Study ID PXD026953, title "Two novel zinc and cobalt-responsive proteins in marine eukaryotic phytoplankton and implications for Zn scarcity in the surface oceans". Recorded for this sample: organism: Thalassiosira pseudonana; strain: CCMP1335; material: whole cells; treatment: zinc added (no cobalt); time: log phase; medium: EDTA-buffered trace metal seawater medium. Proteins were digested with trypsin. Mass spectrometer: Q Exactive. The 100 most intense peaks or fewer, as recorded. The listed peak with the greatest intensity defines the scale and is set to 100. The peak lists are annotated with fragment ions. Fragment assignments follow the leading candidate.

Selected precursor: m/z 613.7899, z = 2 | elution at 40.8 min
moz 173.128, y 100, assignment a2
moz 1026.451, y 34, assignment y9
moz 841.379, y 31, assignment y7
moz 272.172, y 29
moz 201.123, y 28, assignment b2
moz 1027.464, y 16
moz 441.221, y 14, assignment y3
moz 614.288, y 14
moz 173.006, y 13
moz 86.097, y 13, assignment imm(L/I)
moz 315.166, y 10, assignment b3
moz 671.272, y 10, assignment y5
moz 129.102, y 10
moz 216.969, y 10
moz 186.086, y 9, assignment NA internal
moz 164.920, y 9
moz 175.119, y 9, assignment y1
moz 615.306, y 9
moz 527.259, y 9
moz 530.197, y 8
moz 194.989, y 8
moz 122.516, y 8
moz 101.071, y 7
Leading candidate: TVNAGLDDHER
Match confidence: 0.99
Formula: C49H79N17O20
Monoisotopic mass: 1225.5687 Da
Backbone bonds with an ion: 6 of 10